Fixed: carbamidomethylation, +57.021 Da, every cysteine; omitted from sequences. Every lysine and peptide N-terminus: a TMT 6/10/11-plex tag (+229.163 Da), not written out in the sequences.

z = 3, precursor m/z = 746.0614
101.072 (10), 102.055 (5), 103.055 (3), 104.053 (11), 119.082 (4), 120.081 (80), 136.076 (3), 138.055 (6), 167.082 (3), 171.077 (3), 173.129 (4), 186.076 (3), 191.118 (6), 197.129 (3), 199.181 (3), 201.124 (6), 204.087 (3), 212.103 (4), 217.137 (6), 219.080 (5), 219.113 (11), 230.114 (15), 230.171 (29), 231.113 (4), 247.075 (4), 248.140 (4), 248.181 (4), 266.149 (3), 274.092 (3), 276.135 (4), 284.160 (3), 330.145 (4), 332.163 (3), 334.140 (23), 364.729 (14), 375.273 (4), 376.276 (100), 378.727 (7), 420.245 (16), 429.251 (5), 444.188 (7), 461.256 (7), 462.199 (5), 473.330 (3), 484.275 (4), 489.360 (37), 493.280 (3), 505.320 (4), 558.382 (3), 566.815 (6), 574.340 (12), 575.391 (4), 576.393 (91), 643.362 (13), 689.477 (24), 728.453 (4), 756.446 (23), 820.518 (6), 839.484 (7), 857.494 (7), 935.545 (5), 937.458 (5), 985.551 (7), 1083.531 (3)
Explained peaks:
- 376.276: y1
- 576.393: y3
- 120.081: Imm-F
- 489.360: y2
- 230.171: intact tag
- 689.477: y4
- 756.446: b6-H3PO4
- 334.140: internal-FAD
- 230.114: internal-TQ
- 643.362: b5-H3PO4
- 574.340: b4
- 219.113: internal-FA
- 104.053: Imm-M
- 101.072: Imm-Q
- 839.484: y13-H3PO4(2+)
- 461.256: b3
- 857.494: b7-H3PO4
- 985.551: b8-H3PO4
- 191.118: internal-FA-CO
- 201.124: internal-SL
- 820.518: y5
- 935.545: y6
- 219.080: internal-DM-CO
- 937.458: b7-H2O
- 462.199: internal-QFAD
- 248.140: internal-QF-CO
- 231.113: internal-TQ M+1
- 276.135: internal-QF
- 247.075: internal-DM
- 173.129: internal-SL-CO
- 212.103: internal-TQ-H2O
- 558.382: y3-H2O
- 332.163: internal-MIS
- 1083.531: b8
Proposed sequence: SGSLS(ph)LTQFADMISLK - 0.99
Chemical formula: C90[13C]8H165N20[15N]2O32PS | Monoisotopic mass: 2235.1628 Da | Precursor error: -0.2 ppm | Intensity explained: 80% | Bonds covered: 9 of 15 | Order not shown by the fragments: S1-S3, S5-Q8, F9-A10

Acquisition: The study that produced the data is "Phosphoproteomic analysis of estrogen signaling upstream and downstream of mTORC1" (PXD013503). This sample is of Homo sapiens origin. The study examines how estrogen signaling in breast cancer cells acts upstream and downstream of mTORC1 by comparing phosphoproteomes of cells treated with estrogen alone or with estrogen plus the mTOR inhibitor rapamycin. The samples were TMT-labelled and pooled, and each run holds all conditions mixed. Conditions of this sample: strain: MCF-7; material: cells; mixed conditions: estrogen; estrogen plus rapamycin. Acquired on Q Exactive.